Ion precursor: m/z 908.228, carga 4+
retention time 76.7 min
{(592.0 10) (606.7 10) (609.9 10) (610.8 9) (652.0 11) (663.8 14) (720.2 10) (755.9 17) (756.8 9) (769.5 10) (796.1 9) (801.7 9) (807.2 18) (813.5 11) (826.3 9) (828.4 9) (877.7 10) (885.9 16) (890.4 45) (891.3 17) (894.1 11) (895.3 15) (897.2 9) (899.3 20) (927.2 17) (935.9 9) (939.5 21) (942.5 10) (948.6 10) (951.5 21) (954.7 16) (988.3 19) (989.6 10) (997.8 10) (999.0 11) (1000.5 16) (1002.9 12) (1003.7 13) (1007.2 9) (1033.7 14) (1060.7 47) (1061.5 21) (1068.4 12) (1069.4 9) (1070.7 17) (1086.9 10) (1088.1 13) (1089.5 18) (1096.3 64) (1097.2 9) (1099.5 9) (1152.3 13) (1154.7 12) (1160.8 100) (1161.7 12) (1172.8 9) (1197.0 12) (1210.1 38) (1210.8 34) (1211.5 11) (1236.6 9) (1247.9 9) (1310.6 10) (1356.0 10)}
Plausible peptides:
1) LKTNLNEIGDIVEADQDDLDFLKNFLNNPALK [90%]
Modifications: none; Molecular formula: C161H257N41O54; Theoretical neutral mass: 3628.8625 Da; Share of listed intensity explained: 30%; Bonds covered: 7 of 31; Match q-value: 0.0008
Peak annotations:
- y7, 769.5
- y18 2+, 1060.7
- y19 2+, 1096.3
- y20 2+, 1160.8
- y21 2+, 1210.1
- b11, 1211.5
- b14 2+, 755.9
- b16 2+, 877.7
- b22 2+, 1236.6
- b7 or b15 2+, 813.5

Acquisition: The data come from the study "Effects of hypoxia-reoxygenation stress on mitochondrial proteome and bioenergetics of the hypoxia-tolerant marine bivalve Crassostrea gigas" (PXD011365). The sample comes from Magallana gigas. Sample details: material: gill mitochondria. The peptides come from proteins digested with trypsin. Fragmentation was done with CID. Expect fragment mass errors of up to 0.5 m/z.